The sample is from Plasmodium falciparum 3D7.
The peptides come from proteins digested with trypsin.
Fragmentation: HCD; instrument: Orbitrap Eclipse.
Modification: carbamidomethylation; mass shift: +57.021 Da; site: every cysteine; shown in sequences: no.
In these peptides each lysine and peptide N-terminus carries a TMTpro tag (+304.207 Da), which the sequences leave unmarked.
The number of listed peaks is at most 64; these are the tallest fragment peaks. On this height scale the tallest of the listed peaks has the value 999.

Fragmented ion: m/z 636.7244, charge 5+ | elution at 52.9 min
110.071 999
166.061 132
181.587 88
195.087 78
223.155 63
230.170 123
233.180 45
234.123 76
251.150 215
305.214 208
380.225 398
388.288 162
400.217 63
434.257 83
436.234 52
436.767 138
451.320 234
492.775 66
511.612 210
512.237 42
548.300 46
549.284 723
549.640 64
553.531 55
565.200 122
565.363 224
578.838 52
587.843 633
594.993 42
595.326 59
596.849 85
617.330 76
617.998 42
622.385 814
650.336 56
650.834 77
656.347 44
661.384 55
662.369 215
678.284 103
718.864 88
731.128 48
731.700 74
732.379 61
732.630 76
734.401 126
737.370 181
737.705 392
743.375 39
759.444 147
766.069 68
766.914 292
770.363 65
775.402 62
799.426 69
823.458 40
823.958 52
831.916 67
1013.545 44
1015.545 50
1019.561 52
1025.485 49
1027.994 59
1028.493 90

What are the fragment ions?
110.071 = immonium H | 195.087 = internal HG | 223.155 = internal IH-CO | 251.150 = internal IH | 305.214 = cleaved tag | 380.225 = y4++ | 400.217 = b4++ | 434.257 = b1 | 436.767 = y5++ | 451.320 = y1 | 511.612 = b8+++ | 512.237 = y10+++ | 549.284 = b2 | 565.363 = y2 | 594.993 = b10+++ | 595.326 = b10+++ 13C | 622.385 = y3 | 650.336 = y9-H3PO4++ | 650.834 = y9-H3PO4++ 13C | 662.369 = b3 | 718.864 = y10-H3PO4++ | 734.401 = internal GKED | 759.444 = y4 | 766.914 = b8++ | 799.426 = b4 | 823.458 = b9++ | 823.958 = b9++ 13C

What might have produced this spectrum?
EDIHGKEDIHS[Phospho]NEDIHGNK, probability 99%

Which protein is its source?
Vacuolar protein sorting-associated protein 51, putative (PF3D7_0103100, Q8I2A9), residues 851 to 869.